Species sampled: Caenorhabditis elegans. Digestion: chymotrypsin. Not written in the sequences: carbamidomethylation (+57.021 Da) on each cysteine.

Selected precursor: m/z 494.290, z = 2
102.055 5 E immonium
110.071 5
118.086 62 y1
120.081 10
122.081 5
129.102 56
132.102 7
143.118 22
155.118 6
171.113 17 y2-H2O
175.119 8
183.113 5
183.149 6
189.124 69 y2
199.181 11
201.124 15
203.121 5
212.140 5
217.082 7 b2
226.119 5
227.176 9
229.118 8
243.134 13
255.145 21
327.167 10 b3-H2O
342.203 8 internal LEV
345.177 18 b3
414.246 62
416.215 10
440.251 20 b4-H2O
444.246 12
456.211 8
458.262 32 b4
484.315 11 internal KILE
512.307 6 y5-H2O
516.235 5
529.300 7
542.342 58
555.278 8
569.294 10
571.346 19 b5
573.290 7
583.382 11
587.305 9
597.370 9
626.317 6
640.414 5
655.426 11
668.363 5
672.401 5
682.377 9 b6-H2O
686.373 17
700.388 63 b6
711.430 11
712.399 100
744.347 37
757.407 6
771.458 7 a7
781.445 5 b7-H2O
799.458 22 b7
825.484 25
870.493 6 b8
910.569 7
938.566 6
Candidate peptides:
1) TDKILEVAV, secure, 99%
Modifications: none
Chemical formula: C44H78N10O15
Explained intensity: 37%
Cleavages seen: 7 of 8
Protein's organism: Caenorhabditis elegans
Residues whose order the peaks leave open: T1-D2